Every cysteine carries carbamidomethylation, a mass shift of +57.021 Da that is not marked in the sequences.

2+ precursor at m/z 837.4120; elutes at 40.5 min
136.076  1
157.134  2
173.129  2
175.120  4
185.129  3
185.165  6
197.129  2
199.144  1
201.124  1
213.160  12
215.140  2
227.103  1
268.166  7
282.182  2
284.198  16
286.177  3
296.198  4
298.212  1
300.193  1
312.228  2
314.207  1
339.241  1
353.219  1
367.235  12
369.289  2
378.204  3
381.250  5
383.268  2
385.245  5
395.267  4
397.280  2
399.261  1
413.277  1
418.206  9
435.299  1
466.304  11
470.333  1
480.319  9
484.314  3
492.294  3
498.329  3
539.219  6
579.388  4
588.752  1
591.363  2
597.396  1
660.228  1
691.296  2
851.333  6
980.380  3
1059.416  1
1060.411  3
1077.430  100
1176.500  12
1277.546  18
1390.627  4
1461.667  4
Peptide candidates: {"VLALTVPECSADNER": "99%"}
PTMs: only the fixed ones
Theoretical neutral mass: 1672.8090 Da
Mass error: +0.2 ppm
Share of listed intensity explained: 82%
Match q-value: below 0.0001
Measured neutral mass: 1672.809 Da
Labelled peaks: y1 = 175.12, y3 = 418.21, y6 = 691.30, y7 = 851.33, y8 = 980.38, y9 = 1077.43, y9++ = 539.22, y10 = 1176.50, y10++ = 588.75, y11 = 1277.55, y12 = 1390.63, y13 = 1461.67, b2 = 213.16, b3 = 284.20, b4 = 397.28, b5 = 498.33, b6 = 597.40, y9-H2O = 1059.42, y9-NH3 = 1060.41, b5-H2O = 480.32, b6-H2O = 579.39, a2 = 185.17, a4 = 369.29, a5 = 470.33, internal LA-CO = 157.13, internal TV-CO = 173.13, internal LA = 185.13, internal VP = 197.13, internal TV = 201.12, internal LT = 215.14, internal PE = 227.10, internal ALT-H2O = 268.17, internal ALT = 286.18, internal LTV-H2O = 296.20, internal LAL = 298.21, internal LTV = 314.21, internal ALTV = 385.25, internal LALT = 399.26, internal PECSAD = 660.23

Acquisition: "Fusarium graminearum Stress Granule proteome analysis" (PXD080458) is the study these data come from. Taxonomy: Fusarium graminearum. Experimental condition: extract: stress granule-enriched fraction. Protease for the digest: trypsin. MS used: Q Exactive.